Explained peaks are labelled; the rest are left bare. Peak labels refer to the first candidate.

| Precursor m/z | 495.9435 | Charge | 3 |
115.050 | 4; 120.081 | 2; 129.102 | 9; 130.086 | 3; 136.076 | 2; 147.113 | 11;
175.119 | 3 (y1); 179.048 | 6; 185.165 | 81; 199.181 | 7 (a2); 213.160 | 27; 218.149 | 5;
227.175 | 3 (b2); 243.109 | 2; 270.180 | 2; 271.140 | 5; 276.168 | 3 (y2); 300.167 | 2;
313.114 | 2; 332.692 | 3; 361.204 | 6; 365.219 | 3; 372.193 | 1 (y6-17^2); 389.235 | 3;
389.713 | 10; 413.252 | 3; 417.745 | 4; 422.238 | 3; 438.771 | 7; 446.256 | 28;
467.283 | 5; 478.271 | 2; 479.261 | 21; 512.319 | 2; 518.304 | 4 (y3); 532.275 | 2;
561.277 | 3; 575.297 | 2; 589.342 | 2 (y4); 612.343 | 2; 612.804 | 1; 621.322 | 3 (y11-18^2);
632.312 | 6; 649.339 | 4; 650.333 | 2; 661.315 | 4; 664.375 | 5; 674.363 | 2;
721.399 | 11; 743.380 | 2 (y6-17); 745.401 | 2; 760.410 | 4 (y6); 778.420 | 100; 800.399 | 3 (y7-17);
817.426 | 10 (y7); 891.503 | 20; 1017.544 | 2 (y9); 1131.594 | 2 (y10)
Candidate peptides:
1. ILQNSLGGNAK[GG]TR: 90%
Mods: a diglycine remnant of ubiquitin on K11
Formula: C61H108N22O21
Calculated monoisotopic mass: 1484.8059 Da
Precursor mass error: +1.8 ppm
Intensity explained: 10%
Protein match: Centromere-associated protein E (Cenpe, Q6RT24)
Location: 291-303
Organism: Mus musculus
Precursor neutral mass: 1484.809 Da
Residues the ladder does not order: S5-L6, G8-N9

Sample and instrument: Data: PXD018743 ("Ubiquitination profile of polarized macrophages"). Species: Mus musculus. The sample: material: macrophages; treatment: lipopolysaccharide; extract: K-ε-GG ubiquitin remnant peptide enrichment. Cleaved with trypsin. Fragment spectra were generated by HCD and measured on Q Exactive.